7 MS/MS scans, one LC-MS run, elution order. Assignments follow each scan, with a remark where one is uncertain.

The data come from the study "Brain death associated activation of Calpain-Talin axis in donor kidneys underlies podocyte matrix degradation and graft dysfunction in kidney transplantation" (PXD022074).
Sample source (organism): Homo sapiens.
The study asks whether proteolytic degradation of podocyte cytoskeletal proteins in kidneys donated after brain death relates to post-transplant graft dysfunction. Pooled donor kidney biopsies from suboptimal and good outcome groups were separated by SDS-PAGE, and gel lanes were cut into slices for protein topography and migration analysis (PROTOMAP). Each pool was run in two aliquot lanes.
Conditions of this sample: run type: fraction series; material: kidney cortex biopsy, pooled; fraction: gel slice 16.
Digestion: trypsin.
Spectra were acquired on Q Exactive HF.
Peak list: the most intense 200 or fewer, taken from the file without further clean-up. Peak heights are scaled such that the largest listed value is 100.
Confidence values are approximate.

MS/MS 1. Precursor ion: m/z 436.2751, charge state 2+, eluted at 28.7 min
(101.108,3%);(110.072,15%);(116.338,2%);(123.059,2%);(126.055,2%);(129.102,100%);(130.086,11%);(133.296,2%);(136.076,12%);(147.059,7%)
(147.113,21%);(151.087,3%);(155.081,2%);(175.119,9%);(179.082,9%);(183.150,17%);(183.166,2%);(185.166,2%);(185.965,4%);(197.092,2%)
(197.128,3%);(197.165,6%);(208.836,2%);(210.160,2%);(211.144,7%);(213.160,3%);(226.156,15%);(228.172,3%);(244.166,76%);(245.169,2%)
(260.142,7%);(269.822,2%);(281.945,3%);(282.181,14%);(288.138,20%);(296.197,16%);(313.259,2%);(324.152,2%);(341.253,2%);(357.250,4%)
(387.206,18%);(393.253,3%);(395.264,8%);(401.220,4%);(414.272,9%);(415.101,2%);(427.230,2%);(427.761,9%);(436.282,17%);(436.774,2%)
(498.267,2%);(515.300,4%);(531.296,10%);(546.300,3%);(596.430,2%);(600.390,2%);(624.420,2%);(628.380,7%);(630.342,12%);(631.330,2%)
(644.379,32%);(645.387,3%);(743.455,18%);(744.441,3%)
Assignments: y1 = 147.11, y2 = 244.17, y3 = 357.25, y4 = 531.30, y5 = 644.38, y6 = 743.46, b2 = 228.17, b3 = 341.25, b4 = 515.30, b5 = 628.38, y1-H2O = 129.10, y1-NH3 = 130.09, y2-H2O = 226.16, b2-H2O = 210.16, b2-NH3 = 211.14, b4-NH3 = 498.27, a1 = 101.11, a3 = 313.26, a5 = 600.39, parent-NH3^2 = 427.76, internal VIC(pam) = 387.21, internal IC(pam)I = 401.22, y2 iso1 = 245.17, y5 iso1 = 645.39
Putative peptide: KVIC(pam)IPK 90%
Formula: C40H74N10O9S
Monoisotopic mass: 870.5361 Da
Species: Homo sapiens
Precursor neutral mass: 870.536 Da

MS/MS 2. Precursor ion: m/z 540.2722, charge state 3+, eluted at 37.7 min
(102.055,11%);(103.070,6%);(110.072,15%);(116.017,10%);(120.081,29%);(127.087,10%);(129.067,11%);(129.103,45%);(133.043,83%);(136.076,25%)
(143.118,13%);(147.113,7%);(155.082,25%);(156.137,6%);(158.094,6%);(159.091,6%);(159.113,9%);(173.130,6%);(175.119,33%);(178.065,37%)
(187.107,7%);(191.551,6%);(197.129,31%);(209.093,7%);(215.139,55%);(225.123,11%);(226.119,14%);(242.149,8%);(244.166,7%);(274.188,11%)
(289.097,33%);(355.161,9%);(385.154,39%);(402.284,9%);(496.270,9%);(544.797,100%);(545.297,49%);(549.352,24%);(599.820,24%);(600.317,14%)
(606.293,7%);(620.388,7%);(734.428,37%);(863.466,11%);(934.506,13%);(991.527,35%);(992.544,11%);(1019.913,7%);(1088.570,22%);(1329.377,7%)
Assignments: y1 = 175.12, y2 = 274.19, y3 = 402.28, y4 = 549.35, y5 = 620.39, y6 = 734.43, y7 = 863.47, y8 = 934.51, y9 = 991.53, y9^2 = 496.27, y10 = 1088.57, y10^2 = 544.80, y1-NH3 = 158.09, y11-H2O^2 = 599.82, b2-H2O = 225.12, b3-H2O = 385.15, a1 = 102.06, a2 = 215.14, internal PG-CO = 127.09, internal GA = 129.07, internal PG = 155.08, internal QP = 226.12, internal C(cam)Q = 289.10, internal PGAE = 355.16, immonium F = 120.08, immonium C(cam) = 133.04, y10^2 iso1 = 545.30, y11-H2O^2 iso1 = 600.32
Putative peptide: ELC(cam)QPGAENAFKVR 99%
Formula: C69H111N21O22S
Monoisotopic mass: 1617.7933 Da
Species: Homo sapiens
Precursor neutral mass: 1617.795 Da

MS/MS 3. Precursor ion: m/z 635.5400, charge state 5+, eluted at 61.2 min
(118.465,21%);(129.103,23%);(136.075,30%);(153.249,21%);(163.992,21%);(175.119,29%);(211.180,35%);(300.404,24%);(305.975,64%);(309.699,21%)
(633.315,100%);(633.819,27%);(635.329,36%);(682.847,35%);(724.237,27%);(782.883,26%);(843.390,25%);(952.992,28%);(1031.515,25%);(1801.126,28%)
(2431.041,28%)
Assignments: y1 = 175.12, y12^2 = 633.32, y13^2 = 682.85, y15^2 = 782.88, y19^2 = 952.99, immonium Y = 136.08, y12^2 iso1 = 633.82
Putative peptide: KPLLPYTPGSDVAGVIEAVGDNASAFKKGDR with an M+1 precursor 60%; else anything else 40%
Precursor neutral mass: 3172.664 Da (M+1 peak)

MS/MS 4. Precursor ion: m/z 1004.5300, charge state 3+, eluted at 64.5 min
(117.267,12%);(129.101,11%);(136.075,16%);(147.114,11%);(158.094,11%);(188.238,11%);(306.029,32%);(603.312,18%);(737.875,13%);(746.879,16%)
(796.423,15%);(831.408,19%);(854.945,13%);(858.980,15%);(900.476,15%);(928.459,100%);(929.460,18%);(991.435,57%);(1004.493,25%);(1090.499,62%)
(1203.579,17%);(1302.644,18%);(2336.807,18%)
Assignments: y5 = 603.31, y8 = 831.41, y9 = 991.44, y10 = 1090.50, y11 = 1203.58, y12 = 1302.64, b8 = 928.46, b16^2 = 854.95, y1-NH3 = 158.09, b14-H2O^2 = 746.88, b15-H2O^2 = 796.42, b8 iso1 = 929.46
Putative peptide: RLQAEGC(cam)LPPSLTSVVVIVC(cam)GGNNINSR with an M+1 precursor 90%
Formula: C126H216N40O41S2
Monoisotopic mass: 3009.5488 Da
Species: Homo sapiens
Precursor neutral mass: 3010.568 Da (M+1 peak)

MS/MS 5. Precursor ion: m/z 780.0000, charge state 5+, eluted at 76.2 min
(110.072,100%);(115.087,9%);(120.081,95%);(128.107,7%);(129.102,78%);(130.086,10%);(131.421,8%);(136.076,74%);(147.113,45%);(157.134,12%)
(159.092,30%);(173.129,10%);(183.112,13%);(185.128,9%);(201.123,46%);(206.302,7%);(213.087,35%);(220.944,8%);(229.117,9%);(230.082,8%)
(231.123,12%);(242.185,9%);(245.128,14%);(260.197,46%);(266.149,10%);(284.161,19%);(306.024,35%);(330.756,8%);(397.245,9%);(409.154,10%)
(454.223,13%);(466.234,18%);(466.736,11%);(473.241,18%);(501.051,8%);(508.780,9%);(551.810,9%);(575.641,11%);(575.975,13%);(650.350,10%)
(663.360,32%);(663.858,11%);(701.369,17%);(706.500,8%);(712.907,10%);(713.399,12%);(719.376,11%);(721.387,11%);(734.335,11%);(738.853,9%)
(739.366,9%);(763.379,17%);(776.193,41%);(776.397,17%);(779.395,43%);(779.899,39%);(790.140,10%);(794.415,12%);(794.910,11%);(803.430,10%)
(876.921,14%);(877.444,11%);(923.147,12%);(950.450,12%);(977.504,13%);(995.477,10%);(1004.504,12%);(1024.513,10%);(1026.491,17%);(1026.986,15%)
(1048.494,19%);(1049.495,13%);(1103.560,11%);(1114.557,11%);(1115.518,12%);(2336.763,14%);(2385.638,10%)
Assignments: y1 = 147.11, y2 = 260.20, y6 = 650.35, y7 = 721.39, y10 = 977.50, y11 = 1114.56, y19^2 = 1026.49, y21^3 = 763.38, b2 = 229.12, b14^2 = 803.43, y1-H2O = 129.10, y1-NH3 = 130.09, y2-H2O = 242.19, b4-H2O = 454.22, b6-H2O = 719.38, b8-H2O^2 = 466.23, b12-H2O^2 = 663.36, b13-H2O^2 = 712.91, b13-NH3^2 = 713.40, b14-H2O^2 = 794.42, a2 = 201.12, parent^5 = 779.40, internal LA-CO = 157.13, internal LA = 185.13, internal PD = 213.09, immonium H = 110.07, immonium F = 120.08, immonium Y = 136.08, immonium W = 159.09, b8-H2O^2 iso1 = 466.74, b12-H2O^2 iso1 = 663.86, b14-H2O^2 iso1 = 794.91, y19^2 iso1 = 1026.99
Putative peptide: EVKDKHPDLPLAVYHVSGEFAM(ox)LWHGAQAGAFDLK with an M+3 precursor 80%; else EVKDKHPDLPLAVYHVSGEFAMLW(ox)HGAQAGAFDLK with an M+3 precursor 10%
The peaks do not settle the modification site.
Species: Homo sapiens
Precursor neutral mass: 3894.964 Da (M+3 peak)

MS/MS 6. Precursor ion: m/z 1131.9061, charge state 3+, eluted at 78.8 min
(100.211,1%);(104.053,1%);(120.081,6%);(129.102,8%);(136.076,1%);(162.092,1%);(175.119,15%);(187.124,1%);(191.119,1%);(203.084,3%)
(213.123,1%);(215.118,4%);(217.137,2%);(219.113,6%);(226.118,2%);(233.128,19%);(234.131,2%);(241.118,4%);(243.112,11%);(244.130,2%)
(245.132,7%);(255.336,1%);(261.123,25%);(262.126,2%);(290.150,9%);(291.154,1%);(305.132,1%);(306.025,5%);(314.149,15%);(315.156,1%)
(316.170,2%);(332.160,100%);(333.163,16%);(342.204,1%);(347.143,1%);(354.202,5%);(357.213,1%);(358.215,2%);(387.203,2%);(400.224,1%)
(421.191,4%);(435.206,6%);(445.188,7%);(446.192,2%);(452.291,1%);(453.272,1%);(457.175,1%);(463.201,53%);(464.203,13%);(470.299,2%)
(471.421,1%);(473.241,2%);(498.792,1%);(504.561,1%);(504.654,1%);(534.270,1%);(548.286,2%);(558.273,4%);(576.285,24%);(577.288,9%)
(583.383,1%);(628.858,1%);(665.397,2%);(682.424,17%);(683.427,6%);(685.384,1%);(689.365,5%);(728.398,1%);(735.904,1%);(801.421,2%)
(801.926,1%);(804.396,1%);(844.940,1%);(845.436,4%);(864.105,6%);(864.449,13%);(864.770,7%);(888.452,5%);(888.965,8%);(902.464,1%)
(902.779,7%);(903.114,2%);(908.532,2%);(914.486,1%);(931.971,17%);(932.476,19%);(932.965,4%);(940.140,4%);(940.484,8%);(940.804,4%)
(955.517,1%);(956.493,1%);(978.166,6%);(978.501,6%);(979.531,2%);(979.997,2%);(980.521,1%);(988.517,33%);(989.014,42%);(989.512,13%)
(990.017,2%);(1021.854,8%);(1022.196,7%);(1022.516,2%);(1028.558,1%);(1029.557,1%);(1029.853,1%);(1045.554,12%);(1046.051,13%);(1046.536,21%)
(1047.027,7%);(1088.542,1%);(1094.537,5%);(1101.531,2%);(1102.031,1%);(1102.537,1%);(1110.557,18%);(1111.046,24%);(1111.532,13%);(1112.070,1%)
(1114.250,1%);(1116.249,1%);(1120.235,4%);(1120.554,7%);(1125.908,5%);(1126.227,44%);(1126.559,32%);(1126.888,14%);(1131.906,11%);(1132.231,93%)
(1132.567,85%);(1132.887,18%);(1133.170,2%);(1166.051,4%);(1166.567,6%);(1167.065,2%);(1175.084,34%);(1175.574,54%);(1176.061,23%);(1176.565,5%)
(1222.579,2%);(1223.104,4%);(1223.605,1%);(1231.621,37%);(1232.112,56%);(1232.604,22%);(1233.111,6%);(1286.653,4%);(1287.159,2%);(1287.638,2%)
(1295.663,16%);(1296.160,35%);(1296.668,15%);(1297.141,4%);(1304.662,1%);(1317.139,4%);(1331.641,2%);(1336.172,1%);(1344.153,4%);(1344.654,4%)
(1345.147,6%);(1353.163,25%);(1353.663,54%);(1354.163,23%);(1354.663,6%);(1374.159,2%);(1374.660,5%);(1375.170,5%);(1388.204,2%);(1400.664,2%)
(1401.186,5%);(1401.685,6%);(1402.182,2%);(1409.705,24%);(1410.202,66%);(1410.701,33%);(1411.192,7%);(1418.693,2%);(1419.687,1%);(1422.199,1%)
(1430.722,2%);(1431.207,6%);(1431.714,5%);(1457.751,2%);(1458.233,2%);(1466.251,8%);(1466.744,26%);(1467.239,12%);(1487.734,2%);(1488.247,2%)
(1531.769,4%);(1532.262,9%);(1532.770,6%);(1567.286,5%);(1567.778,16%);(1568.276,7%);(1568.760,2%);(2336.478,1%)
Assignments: y1 = 175.12, y6 = 682.42, y9^2 = 498.79, y13^2 = 685.38, y14^2 = 735.90, y15^2 = 801.42, y16^2 = 844.94, y17^2 = 888.45, y18^2 = 931.97, y19^2 = 988.52, y21^2 = 1110.56, y22^2 = 1175.08, y23^2 = 1231.62, y24^2 = 1295.66, y25^2 = 1353.16, y26^2 = 1409.71, y27^2 = 1466.25, y29^2 = 1567.29, b2 = 261.12, b3 = 332.16, b4 = 463.20, b5 = 576.29, b6 = 689.37, b7 = 804.40, b9 = 1045.55, b12 = 1418.69, b13 = 1531.77, y4-H2O = 470.30, y6-NH3 = 665.40, y8-NH3 = 908.53, y19-NH3^2 = 980.00, y21-H2O^2 = 1101.53, y22-H2O^2 = 1166.05, y22-NH3^2 = 1166.57, y23-NH3^2 = 1223.10, y25-H2O^2 = 1344.15, y26-NH3^2 = 1401.19, y27-NH3^2 = 1457.75, b2-H2O = 243.11, b3-H2O = 314.15, b4-H2O = 445.19, b5-H2O = 558.27, b8-H2O = 914.49, b9-NH3 = 1028.56, b11-NH3 = 1286.65, b12-H2O = 1400.66, a2 = 233.13, a4 = 435.21, a5 = 548.29, parent-H2O^3 = 1125.91, parent-NH3^3 = 1126.23, parent^3 = 1131.91, internal FA-CO = 191.12, internal AM = 203.08, internal MI-CO = 217.14, internal FA = 219.11, internal DK = 244.13, internal MI = 245.13, internal AMI = 316.17, internal IID = 342.20, internal IDK = 357.21, internal MII = 358.22, internal MIID = 473.24, immonium M = 104.05, immonium F = 120.08, a2 iso1 = 234.13, b2 iso1 = 262.13, b3-H2O iso1 = 315.16, b3 iso1 = 333.16, b4-H2O iso1 = 446.19, b4 iso1 = 464.20, b5 iso1 = 577.29, y6 iso1 = 683.43, y15^2 iso1 = 801.93, y18^2 iso1 = 932.48, y19^2 iso1 = 989.01, y19^2 iso2 = 989.51, y19^2 iso3 = 990.02, b9-NH3 iso1 = 1029.56, y21-H2O^2 iso1 = 1102.03, y21-H2O^2 iso2 = 1102.54, parent-NH3^3 iso1 = 1126.56, parent-NH3^3 iso2 = 1126.89, y22-NH3^2 iso1 = 1167.07, y23-NH3^2 iso1 = 1223.61, y23^2 iso1 = 1232.11, y23^2 iso2 = 1232.60, y23^2 iso3 = 1233.11, y24^2 iso1 = 1296.16, y24^2 iso2 = 1296.67, y25-H2O^2 iso1 = 1344.65, y25-H2O^2 iso2 = 1345.15, y25^2 iso1 = 1353.66, y25^2 iso2 = 1354.16, y25^2 iso3 = 1354.66, y26-NH3^2 iso1 = 1401.69, y26-NH3^2 iso2 = 1402.18, y26^2 iso1 = 1410.20, y26^2 iso2 = 1410.70, y26^2 iso3 = 1411.19, b12 iso1 = 1419.69, y27^2 iso1 = 1466.74, y27^2 iso2 = 1467.24, b13 iso1 = 1532.77, y29^2 iso1 = 1567.78, y29^2 iso2 = 1568.28
Putative peptide: (ac)-AFAMIIDKLEEDISSSMTNSTAASRPPVTLR 70%; else anything else 30%
Precursor neutral mass: 3392.696 Da

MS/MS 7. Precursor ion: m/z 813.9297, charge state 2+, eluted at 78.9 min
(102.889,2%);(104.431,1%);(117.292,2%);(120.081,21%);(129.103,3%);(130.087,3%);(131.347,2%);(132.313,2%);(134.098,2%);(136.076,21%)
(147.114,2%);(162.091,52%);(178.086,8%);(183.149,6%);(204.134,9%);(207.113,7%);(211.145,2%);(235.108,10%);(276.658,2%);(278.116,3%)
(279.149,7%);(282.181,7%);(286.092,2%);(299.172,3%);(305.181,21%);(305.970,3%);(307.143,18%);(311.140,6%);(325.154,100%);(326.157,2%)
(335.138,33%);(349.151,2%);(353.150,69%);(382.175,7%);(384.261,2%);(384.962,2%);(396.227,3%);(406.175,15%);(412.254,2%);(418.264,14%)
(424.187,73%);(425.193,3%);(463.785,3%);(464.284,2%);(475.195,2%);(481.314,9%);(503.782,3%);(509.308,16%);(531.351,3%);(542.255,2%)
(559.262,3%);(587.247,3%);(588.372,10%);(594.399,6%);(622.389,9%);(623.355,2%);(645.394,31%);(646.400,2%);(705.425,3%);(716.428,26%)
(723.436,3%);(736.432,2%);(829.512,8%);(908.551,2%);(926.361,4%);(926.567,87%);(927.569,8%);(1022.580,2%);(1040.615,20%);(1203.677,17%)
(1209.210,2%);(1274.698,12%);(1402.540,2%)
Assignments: y1 = 147.11, y2 = 204.13, y3 = 305.18, y4 = 418.26, y5 = 531.35, y6 = 588.37, y7 = 645.39, y8 = 716.43, y9 = 829.51, y10 = 926.57, y10^2 = 463.79, y11 = 1040.62, y12 = 1203.68, y13 = 1274.70, b2 = 353.15, b3 = 424.19, b4 = 587.25, y1-H2O = 129.10, y1-NH3 = 130.09, y10-H2O = 908.55, b2-H2O = 335.14, b3-H2O = 406.18, a1 = 162.09, a2 = 325.15, internal PL-CO = 183.15, internal YA-CO = 207.11, internal PL = 211.15, internal YA = 235.11, internal PLA = 282.18, internal LAGG = 299.17, internal AYN = 349.15, internal NPLA = 396.23, internal PLAGGL = 509.31, immonium F = 120.08, immonium Y = 136.08, a2 iso1 = 326.16, b3 iso1 = 425.19, y10^2 iso1 = 464.28, y7 iso1 = 646.40, y10 iso1 = 927.57
Putative peptide: (ac)-FYAYNPLAGGLLTGK 80%; else anything else 20%
Precursor neutral mass: 1625.845 Da